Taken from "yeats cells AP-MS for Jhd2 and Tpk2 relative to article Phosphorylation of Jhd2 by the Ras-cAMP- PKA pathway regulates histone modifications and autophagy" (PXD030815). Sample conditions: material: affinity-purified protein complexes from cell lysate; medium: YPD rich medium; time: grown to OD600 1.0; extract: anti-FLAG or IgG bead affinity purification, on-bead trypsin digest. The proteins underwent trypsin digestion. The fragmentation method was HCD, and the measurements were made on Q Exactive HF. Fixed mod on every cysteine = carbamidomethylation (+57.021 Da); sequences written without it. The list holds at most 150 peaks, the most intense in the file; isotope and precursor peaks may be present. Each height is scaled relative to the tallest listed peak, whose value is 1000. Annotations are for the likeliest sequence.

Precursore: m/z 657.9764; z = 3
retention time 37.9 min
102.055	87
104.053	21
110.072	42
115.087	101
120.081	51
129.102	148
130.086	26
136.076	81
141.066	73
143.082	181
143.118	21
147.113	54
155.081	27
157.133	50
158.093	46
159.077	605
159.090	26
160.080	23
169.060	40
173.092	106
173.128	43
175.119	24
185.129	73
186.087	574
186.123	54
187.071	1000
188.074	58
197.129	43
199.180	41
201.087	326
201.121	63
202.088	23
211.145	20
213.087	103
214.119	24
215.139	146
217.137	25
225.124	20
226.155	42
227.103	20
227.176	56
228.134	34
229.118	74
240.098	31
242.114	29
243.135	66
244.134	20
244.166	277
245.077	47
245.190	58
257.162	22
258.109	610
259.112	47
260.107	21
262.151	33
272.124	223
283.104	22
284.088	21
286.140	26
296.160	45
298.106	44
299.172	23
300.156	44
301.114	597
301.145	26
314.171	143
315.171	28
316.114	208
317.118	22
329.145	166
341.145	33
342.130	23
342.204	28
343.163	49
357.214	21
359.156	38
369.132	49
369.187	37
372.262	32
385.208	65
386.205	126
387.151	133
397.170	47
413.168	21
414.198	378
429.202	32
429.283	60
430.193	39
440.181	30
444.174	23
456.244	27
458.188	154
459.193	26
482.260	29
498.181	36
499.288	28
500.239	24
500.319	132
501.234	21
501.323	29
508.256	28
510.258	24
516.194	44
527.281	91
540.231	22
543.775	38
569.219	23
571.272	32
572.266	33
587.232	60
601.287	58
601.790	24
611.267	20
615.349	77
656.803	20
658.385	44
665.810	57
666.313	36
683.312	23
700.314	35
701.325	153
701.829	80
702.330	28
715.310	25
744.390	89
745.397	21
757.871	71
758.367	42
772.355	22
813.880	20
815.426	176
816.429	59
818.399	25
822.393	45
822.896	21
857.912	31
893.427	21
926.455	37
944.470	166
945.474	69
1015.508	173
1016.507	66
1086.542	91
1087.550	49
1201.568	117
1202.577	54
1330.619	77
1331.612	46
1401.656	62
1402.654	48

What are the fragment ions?
147.11,y1 +K
244.17,y2 +P
372.26,y3 +K
429.28,y4 +G
500.32,y5 +A
615.35,y6 +D
744.39,y7 +E
815.43,y8 +A
944.47,y9 +E
1015.51,y10 +A
508.26,y10 2+
1086.54,y11 +A
543.78,y11 2+
1201.57,y12 +D
601.29,y12 2+
1330.62,y13 +E
665.81,y13 2+
1401.66,y14 +A
701.33,y14 2+
757.87,y15 2+ +I
822.39,y16 2+ +E
857.91,y17 2+ +A
893.43,y18 2+ +A
187.07,b2 +DA
258.11,b3 +A
329.15,b4 +A
458.19,b5 +E
571.27,b6 +I
129.10,y1-H2O
130.09,y1-NH3
226.16,y2-H2O
299.17,y6-H2O 2+
926.46,y9-H2O
169.06,b2-H2O
240.10,b3-H2O
440.18,b5-H2O
159.08,a2
430.19,a5
115.09,internal AA-CO
143.08,internal AA
157.13,internal IA-CO
173.09,internal AE-CO
185.13,internal IA
186.12,internal GK
201.09,internal AE
214.12,internal AAA
215.14,internal EI-CO
225.12,internal EI-H2O
243.14,internal EI
245.08,internal ED
257.16,internal AGK
272.12,internal AAE
296.16,internal AEI-H2O
298.11,internal AED-H2O
314.17,internal AEI
316.11,internal AED
343.16,internal AAAE
385.21,internal AAEI
387.15,internal AEDA
429.20,internal IAED
102.06,imm. E
160.08,a2 isotope
188.07,b2 isotope
202.09,internal AE isotope
259.11,b3 isotope
317.12,internal AED isotope
459.19,b5 isotope
501.32,y5 isotope
601.79,y12 2+ isotope
666.31,y13 2+ isotope
701.83,y14 2+ isotope
702.33,y14 2+ 2nd isotope
745.40,y7 isotope
758.37,y15 2+ isotope
816.43,y8 isotope
822.90,y16 2+ isotope
945.47,y9 isotope
1016.51,y10 isotope
1087.55,y11 isotope
1202.58,y12 isotope
1331.61,y13 isotope
1402.65,y14 isotope

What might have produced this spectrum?
DAAAEIAEDAAEAEDAGKPK
Estimated probability: 0.99

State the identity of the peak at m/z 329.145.
Peak m/z 329.145 -> b4: the first 4 residues (DAAA), charge 1+.